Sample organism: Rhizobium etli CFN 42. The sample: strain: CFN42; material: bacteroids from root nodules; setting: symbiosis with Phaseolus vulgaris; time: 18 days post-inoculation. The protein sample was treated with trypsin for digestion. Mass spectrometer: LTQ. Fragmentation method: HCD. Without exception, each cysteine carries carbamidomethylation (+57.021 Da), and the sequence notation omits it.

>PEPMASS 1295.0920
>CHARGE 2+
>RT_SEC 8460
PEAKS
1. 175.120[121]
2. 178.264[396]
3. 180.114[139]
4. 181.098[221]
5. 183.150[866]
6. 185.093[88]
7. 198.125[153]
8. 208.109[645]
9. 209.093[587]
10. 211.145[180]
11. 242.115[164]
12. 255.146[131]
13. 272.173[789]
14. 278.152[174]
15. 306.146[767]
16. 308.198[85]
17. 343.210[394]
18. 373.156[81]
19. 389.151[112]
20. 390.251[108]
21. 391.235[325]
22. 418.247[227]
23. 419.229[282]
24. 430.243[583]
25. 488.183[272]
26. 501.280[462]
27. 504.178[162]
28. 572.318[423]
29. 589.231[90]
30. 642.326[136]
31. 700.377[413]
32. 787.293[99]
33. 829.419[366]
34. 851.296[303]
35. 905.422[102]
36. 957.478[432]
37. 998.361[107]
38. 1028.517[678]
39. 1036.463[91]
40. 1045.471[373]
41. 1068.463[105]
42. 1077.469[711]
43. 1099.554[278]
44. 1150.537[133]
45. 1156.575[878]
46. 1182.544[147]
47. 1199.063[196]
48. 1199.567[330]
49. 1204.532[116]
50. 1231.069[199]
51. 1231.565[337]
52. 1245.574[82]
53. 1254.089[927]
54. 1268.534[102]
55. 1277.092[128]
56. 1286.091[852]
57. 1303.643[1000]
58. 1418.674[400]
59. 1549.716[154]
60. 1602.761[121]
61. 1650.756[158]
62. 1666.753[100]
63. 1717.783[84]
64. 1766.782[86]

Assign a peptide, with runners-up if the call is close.
1. QPPLPSGM[Oxidation]DTMDFGAAQEQAASAPR	good, 95%

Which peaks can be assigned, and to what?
[(175.120, "y1"), (183.150, "int(PL-CO)"), (185.093, "int(PS)"), (198.125, "a2"), (208.109, "b2-H2O"), (209.093, "b2-NH3"), (211.145, "int(PL)"), (242.115, "int(PSG)"), (255.146, "y2-NH3"), (272.173, "y2"), (306.146, "b3-NH3"), (308.198, "int(PPL)"), (343.210, "y3"), (389.151, "int(PSGM[Oxidation])"), (418.247, "b4-H2O"), (419.229, "b4-NH3"), (430.243, "y4"), (501.280, "y5"), (504.178, "int(PSGM[Oxidation]D)"), (572.318, "y6"), (700.377, "y7"), (829.419, "y8"), (957.478, "y9"), (1028.517, "y10"), (1045.471, "y21-CH4SO++"), (1068.463, "y21-H2O++"), (1077.469, "y21++"), (1099.554, "y11"), (1150.537, "y23-CH4SO++"), (1156.575, "y12"), (1182.544, "y23++"), (1199.063, "y24-CH4SO++"), (1199.567, "y24-CH4SO++ iso1"), (1231.069, "y24++"), (1231.565, "y24++ iso1"), (1268.534, "b12-H2O"), (1286.091, "parent-H2O++"), (1303.643, "y13"), (1418.674, "y14"), (1549.716, "y15"), (1650.756, "y16")]

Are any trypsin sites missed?
None were missed.

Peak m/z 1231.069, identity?
Peak m/z 1231.069 -> y24++: the last 24 residues (PPLPSGMDTMDFGAAQEQAASAPR), charge 2+.

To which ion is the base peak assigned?
At m/z 1303.643 the ion is y13, which denotes the last 13 residues (FGAAQEQAASAPR), charge 1+.

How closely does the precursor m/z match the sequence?
Since the calculated m/z is 1295.0890, the error works out to +2.3 ppm.